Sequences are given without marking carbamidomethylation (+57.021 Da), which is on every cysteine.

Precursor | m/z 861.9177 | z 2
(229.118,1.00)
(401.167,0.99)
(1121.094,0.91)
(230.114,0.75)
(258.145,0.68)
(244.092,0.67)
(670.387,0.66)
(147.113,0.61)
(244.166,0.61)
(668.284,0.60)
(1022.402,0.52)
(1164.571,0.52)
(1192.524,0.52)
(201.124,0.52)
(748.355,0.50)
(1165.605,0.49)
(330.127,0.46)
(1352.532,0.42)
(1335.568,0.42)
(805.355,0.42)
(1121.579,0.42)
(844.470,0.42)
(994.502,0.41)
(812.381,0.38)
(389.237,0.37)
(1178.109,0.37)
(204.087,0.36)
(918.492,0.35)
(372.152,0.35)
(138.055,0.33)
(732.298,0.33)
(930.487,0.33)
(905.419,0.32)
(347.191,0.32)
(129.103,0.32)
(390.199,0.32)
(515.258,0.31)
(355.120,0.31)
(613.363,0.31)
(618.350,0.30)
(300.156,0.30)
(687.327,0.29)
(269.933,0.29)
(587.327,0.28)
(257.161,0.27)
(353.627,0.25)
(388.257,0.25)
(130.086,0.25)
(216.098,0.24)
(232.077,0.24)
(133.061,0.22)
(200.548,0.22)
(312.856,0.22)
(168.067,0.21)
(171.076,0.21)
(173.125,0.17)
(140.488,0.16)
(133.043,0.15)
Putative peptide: VEACVNDQHGPQIQK
Conf.: firm
Cleavages seen: 8 of 14
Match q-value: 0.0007
Observed mass: 1721.821 Da
Order taken from the database: C4-V5, N6-H9, P11-Q12, I13-Q14
Annotated peaks:
* 147.113 = y1
* 388.257 = y3
* 613.363 = y5
* 670.387 = y6
* 1164.571 = y10
* 812.381 = y14++
* 229.118 = b2
* 300.156 = b3
* 1335.568 = b12
* 668.284 = b12++
* 129.103 = y1-H2O
* 130.086 = y1-NH3
* 257.161 = y2-H2O
* 258.145 = y2-NH3
* 918.492 = y8-NH3
* 201.124 = a2
* 133.043 = imm(C(cam))

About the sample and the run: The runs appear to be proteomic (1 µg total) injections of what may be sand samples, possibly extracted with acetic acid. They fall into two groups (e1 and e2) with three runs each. enzyme=trypsin. The experiment used HCD for fragmentation.